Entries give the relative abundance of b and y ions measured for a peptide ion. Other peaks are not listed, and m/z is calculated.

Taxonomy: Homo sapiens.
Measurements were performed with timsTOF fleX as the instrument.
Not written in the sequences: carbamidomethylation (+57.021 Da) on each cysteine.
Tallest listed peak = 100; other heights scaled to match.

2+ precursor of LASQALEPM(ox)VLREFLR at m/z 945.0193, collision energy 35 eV
[272.160, 100] "b3",[1305.698, 93] "y10",[1617.878, 86] "y13",[471.256, 81] "b5",[584.340, 80] "b6"
[810.436, 80] "b8"

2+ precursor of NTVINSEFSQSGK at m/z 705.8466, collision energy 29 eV
[216.098, 100] "b2",[782.368, 86] "y7",[428.250, 52] "b4",[653.325, 51] "y6",[992.468, 47] "b9"
[983.443, 46] "y9",[629.325, 43] "b6",[1264.580, 37] "b12",[1096.527, 32] "y10"

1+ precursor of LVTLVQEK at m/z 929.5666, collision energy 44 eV
[503.282, 100] "y4",[404.214, 77] "y3",[654.419, 75] "b6",[427.292, 74] "b4",[314.207, 70] "b3"
[213.160, 67] "b2",[526.360, 63] "b5",[717.414, 48] "y6",[616.366, 43] "y5",[783.461, 37] "b7"

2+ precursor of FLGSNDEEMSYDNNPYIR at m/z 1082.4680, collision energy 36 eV
[634.283, 100] "b6",[892.368, 95] "b8",[1054.495, 69] "y8",[1110.441, 60] "b10",[776.405, 52] "y6"
[1141.527, 21] "y9"

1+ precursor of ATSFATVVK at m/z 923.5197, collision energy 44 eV
[678.346, 100] "b7",[579.277, 99] "b6",[751.435, 80] "y7",[446.297, 70] "y4",[777.414, 65] "b8"
[407.193, 41] "b4",[478.230, 30] "b5",[664.403, 12] "y6"

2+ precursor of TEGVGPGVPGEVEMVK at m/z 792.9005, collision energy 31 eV
[980.468, 100] "b11",[794.404, 85] "b9",[605.333, 61] "y5",[888.450, 60] "y8",[697.352, 56] "b8"
[387.187, 43] "b4",[1141.592, 37] "y11"

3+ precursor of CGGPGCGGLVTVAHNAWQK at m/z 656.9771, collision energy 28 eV
[690.873, 100] "y13++",[429.155, 92] "b5",[847.925, 76] "y16++",[953.495, 74] "y8",[275.171, 64] "y2"
[1054.543, 62] "y9",[703.229, 57] "b8",[589.186, 56] "b6",[876.436, 55] "y17++",[783.390, 55] "y6"
[646.331, 47] "y5",[461.251, 46] "y3",[904.947, 46] "y18++",[854.427, 37] "y7",[1380.738, 29] "y13"

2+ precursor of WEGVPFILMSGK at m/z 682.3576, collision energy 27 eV
[892.496, 100] "y8",[373.151, 48] "b3",[1048.586, 45] "y10",[535.291, 40] "y5",[942.508, 39] "b8"
[829.424, 29] "b7",[472.219, 27] "b4",[795.443, 24] "y7",[422.207, 19] "y4"

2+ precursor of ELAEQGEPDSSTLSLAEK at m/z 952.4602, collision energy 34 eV
[347.193, 100] "y3",[571.272, 96] "b5",[314.171, 70] "b3",[1147.584, 70] "y11",[547.309, 62] "y5"
[757.336, 56] "b7",[443.214, 55] "b4",[460.277, 50] "y4",[1276.627, 26] "y12"

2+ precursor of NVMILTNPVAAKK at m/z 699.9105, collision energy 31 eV
[345.159, 100] "b3",[458.243, 98] "b4",[275.208, 78] "y2",[727.446, 75] "y7",[571.327, 71] "b5"
[672.375, 64] "b6",[1185.702, 64] "y11",[417.282, 55] "y4",[1054.662, 51] "y10",[828.494, 33] "y8"
[982.539, 33] "b9",[613.403, 26] "y6",[1124.613, 26] "b11",[941.578, 25] "y9"

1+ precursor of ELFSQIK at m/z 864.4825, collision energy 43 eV
[243.134, 100] "b2",[390.202, 96] "b3",[622.356, 93] "y5",[475.287, 91] "y4",[605.293, 90] "b5"
[718.377, 88] "b6",[388.255, 72] "y3",[477.234, 68] "b4",[735.440, 15] "y6"